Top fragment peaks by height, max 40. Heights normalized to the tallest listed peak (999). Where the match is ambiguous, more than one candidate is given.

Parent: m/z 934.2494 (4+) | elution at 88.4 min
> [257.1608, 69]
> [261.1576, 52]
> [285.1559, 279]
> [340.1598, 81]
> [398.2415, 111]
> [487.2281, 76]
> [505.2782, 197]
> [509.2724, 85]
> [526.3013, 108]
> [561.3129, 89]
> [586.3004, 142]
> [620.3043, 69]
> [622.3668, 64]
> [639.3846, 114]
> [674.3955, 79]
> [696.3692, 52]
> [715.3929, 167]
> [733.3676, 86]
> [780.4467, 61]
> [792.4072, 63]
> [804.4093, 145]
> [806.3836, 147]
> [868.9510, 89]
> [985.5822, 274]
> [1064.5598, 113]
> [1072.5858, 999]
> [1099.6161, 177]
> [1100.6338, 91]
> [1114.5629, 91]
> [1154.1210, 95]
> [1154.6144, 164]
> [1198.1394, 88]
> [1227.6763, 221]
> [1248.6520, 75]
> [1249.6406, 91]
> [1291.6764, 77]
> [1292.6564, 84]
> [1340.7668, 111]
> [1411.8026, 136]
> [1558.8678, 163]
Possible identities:
  GNILQIQGSQLSTSYPGGQFVFAIQNPTLINKGSR (90%)
Error: +2.6 ppm; Explained intensity: 70%; Cleavages seen: 15 of 34; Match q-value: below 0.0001; From protein: Transcription factor Sp2 (Sp2, Q9D2H6); Location: 91-125; Protein's organism: Mus musculus
Labelled peaks:
561.3129 y5
674.3955 y6
985.5822 y9
1099.6161 y10
1227.6763 y11
1340.7668 y12
1411.8026 y13
1558.8678 y14
1072.5858 y20²⁺
715.3929 y20³⁺
1154.1210 y21²⁺
1291.6764 y24²⁺
285.1559 b3
398.2415 b4
526.3013 b5
639.3846 b6
509.2724 b5-NH3
257.1608 a3
340.1598 internal QNP
487.2281 internal PGGQF
586.3004 internal PGGQFV
1154.6144 y21²⁺ iso1

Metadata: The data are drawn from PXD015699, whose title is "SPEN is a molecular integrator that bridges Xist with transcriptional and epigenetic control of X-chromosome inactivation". This one is from Mus musculus. The sample: material: nuclear extract; extract: GFP-trap immunoprecipitate. The proteins had been digested by trypsin. Spectra were acquired by HCD fragmentation; the instrument was Q Exactive HF-X.